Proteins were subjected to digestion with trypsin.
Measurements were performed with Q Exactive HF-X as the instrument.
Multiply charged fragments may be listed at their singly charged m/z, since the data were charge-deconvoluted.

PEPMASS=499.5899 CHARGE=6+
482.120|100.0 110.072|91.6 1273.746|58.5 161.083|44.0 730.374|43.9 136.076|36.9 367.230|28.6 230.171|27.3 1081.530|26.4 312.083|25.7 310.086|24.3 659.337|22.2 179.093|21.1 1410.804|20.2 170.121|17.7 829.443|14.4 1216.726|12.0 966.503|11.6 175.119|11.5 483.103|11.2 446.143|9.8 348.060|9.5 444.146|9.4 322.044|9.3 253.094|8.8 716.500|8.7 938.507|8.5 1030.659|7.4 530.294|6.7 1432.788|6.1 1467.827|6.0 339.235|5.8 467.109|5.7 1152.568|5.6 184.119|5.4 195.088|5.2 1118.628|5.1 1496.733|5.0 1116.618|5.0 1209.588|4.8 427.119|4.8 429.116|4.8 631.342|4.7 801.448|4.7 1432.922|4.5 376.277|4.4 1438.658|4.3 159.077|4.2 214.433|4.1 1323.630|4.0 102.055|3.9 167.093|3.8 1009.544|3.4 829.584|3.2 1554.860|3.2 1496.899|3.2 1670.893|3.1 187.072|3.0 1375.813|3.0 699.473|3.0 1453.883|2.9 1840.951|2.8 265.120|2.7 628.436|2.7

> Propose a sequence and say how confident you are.
[TMT6plex]-HYEAVHDAGNDSGHGGESNLALK[TMT6plex]R 99%

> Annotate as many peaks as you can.
ion	m/z
y1 +R	175.119
y4 +ALK[TMT6plex]	716.500
y5 +L	829.584
y7 +SN	1030.659
y9 +GE	1216.726
y10 +G	1273.746
y11 +H	1410.804
y12 +G	1467.827
y13 +S	1554.860
y16 +GND	1840.951
b1 +[TMT6plex]-H	367.230
b1 2+	184.119
b2 +Y	530.294
b3 +E	659.337
b4 +A	730.374
b5 +V	829.443
b6 +H	966.503
b7 +D	1081.530
b8 +A	1152.568
b9 +G	1209.588
b10 +N	1323.630
b11 +D	1438.658
y3-NH3	628.436
y4-NH3	699.473
a1	339.235
a3	631.342
a5	801.448
a6	938.507
int. DA-CO	159.077
int. GH-CO	167.093
int. DA	187.072
int. GH	195.088
int. HD	253.094
imm E	102.055
imm H	110.072
imm Y	136.076
whole tag	230.171

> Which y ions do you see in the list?
y1, y4, y5, y7, y9, y10, y11, y12, y13 and y16.

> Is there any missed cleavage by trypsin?
Uncut after K23; total 1.

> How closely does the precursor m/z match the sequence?
The expected m/z is 499.5898, making the error +0.2 ppm.

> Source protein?
Early endosome antigen 1 (EEA1, Q15075), residues 59 to 82.